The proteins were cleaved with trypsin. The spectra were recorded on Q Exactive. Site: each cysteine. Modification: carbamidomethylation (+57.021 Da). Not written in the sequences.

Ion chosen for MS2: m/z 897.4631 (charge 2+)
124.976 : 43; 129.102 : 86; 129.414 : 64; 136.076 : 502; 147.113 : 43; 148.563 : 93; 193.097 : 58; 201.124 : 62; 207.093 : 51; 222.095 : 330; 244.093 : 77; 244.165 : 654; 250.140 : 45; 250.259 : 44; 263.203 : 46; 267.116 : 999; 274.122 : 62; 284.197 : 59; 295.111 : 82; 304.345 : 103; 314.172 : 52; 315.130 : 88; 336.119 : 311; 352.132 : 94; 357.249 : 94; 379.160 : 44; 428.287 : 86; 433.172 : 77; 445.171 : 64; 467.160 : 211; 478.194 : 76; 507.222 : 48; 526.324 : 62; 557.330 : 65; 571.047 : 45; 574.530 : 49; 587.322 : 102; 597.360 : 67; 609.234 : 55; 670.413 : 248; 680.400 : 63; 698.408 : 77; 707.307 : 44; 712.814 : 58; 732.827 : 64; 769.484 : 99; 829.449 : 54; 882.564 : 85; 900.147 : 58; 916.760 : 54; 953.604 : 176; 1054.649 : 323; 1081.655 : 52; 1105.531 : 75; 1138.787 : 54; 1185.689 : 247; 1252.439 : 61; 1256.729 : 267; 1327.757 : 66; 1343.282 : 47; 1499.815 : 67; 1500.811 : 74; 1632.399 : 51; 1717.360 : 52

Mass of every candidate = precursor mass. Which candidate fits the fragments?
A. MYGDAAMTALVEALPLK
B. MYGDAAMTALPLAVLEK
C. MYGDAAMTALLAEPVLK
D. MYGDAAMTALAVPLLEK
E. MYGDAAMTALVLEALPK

Answer: E, MYGDAAMTALVLEALPK. b and y ions that find a matching peak: 15 for A, 13 for B, 13 for C, 13 for D and 18 for E.

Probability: 99%
Ion assignments: 267.116 (a(2)) | 244.165 (y(2)) | 136.076 (imm Y) | 1054.649 (y(10)) | 336.119 (internal YGD) | 1256.729 (y(12)) | 670.413 (y(6)) | 1185.689 (y(11)) | 467.160 (b(4)) | 953.604 (y(9)) | 769.484 (y(7)) | 352.132 (b(3)) | 357.249 (y(3)) | 315.130 (internal GDAA) | 129.102 (y(1)-H2O) | 428.287 (y(4)) | 882.564 (y(8)) | 295.111 (b(2)) | 244.093 (internal GDA) | 1500.811 (y(15) isotope) | 1499.815 (y(15)) | 1327.757 (y(13)) | 557.330 (y(5)) | 274.122 (internal AAM) | 284.197 (internal ALV) | 609.234 (b(6)) | 314.172 (internal LEA) | 147.113 (y(1))